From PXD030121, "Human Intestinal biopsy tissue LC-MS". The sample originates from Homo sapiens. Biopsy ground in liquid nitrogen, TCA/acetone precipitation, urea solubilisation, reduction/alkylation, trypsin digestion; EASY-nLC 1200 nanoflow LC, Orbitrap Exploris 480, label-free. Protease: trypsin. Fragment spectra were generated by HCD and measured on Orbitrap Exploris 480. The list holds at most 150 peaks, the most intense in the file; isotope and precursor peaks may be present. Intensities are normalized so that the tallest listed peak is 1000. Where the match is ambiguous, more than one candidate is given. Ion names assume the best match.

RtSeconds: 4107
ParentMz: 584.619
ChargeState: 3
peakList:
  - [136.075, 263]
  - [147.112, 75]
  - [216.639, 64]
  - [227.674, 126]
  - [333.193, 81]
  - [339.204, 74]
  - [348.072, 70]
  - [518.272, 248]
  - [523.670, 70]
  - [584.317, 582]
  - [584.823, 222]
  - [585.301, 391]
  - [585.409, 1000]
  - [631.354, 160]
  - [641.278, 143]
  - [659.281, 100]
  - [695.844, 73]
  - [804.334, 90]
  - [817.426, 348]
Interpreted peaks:
mz,ion
147.112,y_1
333.193,y_2
518.272,y_4
631.354,y_5
817.426,y_7
659.281,b_6
641.278,b_6-H2O
804.334,b_7-H2O
136.075,immonium Y
First choice: TPNC[+57.0215]VSYLGELGQWK
Estimated confidence: 90%
Modifications: carbamidomethylation on C4; Calculated mass: 1750.8349 Da; Explained intensity: 36%; Bonds covered: 6 of 14; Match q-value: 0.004